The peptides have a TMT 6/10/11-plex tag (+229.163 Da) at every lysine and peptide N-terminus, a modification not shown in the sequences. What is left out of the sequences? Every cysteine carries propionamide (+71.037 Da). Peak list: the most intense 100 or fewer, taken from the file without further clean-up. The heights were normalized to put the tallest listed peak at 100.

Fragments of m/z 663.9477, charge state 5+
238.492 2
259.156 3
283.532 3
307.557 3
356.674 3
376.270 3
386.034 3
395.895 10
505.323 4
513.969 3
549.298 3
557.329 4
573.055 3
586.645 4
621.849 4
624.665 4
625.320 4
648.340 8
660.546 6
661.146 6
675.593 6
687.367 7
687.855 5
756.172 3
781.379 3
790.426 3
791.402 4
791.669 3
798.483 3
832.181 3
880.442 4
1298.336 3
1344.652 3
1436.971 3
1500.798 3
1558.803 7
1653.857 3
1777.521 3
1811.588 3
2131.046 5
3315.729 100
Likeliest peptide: KPDRDDWESGLNAMECALHLEK, probable
Modifications: only the fixed ones
Formula: C135[13C]12H234N35[15N]3O44S2
Monoisotopic mass: 3314.6996 Da
Precursor error: +0.8 ppm
Bond coverage: 9 of 21
From protein: Ferritin heavy chain (Fth1, P09528)
Organism: Mus musculus
Neutral mass: 3314.702 Da
Order not fixed by the main ion series: K1-D6, W7-E8, S9-L11, C16-L20
Matched peaks: 376.270 [y1], 505.323 [y2], 557.329 [y7(2+)], 621.849 [y8(2+)], 687.367 [y9(2+)], 1558.803 [y11], 2131.046 [y16], 395.895 [b6(3+)], 1500.798 [b8], 586.645 [b11(3+)], 624.665 [b12(3+)], 648.340 [b13(3+)], 1653.857 [y12-H2O], 660.546 [precursor-NH3(5+)], 3315.729 [precursor]

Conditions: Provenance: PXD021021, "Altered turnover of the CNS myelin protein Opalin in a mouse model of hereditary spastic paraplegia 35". The sample comes from Mus musculus. Experimental condition: material: brain myelin; mixed conditions: wild type and FA2H knockout at 6, 13 and 17 months. Proteolytic enzyme: trypsin. The data come from LTQ Orbitrap Velos. These are deconvoluted peaks, so an ion of higher charge, the precursor included, can appear at its 1+ m/z.